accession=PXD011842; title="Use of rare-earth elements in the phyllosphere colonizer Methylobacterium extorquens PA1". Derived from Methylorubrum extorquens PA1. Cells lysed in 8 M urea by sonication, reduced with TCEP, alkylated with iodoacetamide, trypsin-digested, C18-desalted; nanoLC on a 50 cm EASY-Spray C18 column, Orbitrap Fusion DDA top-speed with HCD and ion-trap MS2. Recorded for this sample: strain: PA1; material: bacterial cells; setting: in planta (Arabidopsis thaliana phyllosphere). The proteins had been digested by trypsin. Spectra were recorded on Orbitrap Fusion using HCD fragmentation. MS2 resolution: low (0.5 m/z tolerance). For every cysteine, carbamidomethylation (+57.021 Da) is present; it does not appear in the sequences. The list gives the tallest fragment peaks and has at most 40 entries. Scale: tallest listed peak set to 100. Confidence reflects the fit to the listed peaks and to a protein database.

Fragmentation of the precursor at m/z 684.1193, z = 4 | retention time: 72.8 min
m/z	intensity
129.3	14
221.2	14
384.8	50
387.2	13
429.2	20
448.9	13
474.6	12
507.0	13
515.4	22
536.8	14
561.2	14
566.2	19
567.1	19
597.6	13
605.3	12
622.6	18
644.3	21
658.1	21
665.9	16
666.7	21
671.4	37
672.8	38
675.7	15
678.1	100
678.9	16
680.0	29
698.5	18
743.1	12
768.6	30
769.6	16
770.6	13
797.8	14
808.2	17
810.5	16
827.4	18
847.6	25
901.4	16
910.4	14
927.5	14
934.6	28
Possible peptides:
  IKEALEGEGIVFLGHDAADPGVQLVR - high
Calculated mass: 2732.4497 Da
Explained intensity: 31%
Backbone bonds with an ion: 6 of 25
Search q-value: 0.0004
Observed mass: 2732.448 Da
Order taken from the database: I1-G9, V11-D19, G21-V22, L24-R26
Explained peaks: 384.8 (y7^2), 671.4 (y6), 768.6 (y7), 680.0 (p-18^4), 847.6 (y16^2), 515.4 (y4), 769.6 (y7 isotope), 797.8 (b15^2 or y15^2), 910.4 (b9-17), 927.5 (b9), 387.2 (y3)